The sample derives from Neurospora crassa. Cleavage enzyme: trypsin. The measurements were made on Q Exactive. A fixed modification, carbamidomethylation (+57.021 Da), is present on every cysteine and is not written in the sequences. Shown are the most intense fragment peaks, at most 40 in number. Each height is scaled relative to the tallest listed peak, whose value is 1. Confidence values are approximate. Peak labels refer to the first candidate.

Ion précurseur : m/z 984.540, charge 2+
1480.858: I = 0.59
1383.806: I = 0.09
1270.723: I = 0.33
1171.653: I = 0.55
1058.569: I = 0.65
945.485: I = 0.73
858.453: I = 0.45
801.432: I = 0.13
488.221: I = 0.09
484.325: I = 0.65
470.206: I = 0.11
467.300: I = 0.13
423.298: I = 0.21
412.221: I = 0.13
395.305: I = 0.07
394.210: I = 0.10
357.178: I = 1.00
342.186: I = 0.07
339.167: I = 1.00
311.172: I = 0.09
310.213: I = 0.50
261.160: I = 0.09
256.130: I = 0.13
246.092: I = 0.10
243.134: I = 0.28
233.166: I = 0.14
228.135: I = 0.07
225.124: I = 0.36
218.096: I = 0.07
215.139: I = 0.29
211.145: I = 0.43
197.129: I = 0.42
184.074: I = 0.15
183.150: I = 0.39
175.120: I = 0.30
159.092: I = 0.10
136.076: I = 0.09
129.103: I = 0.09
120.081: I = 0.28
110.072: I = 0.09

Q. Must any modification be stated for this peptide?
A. No, nothing to report.

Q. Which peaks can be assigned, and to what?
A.
  175.120 y1 +R
  484.325 y4 +PVI
  801.432 y7 +GME
  858.453 y8 +G
  945.485 y9 +S
  1058.569 y10 +L
  1171.653 y11 +I
  1270.723 y12 +V
  1383.806 y13 +I
  1480.858 y14 +P
  243.134 b2 +EI
  357.178 b3 +N
  488.221 b4 +M
  467.300 y4-NH3
  225.124 b2-H2O
  339.167 b3-H2O
  470.206 b4-H2O
  215.139 a2
  183.150 internal PI-CO
  197.129 internal PV
  211.145 internal PI
  218.096 internal NM-CO
  228.135 internal IN
  246.092 internal NM
  310.213 internal PIV
  342.186 internal MPI
  423.298 internal PIVI

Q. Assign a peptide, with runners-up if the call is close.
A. EINMPIVILSGGMEPVIR (0.99)

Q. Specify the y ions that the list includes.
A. y1, y4, y7, y8, y9, y10, y11, y12, y13 and y14.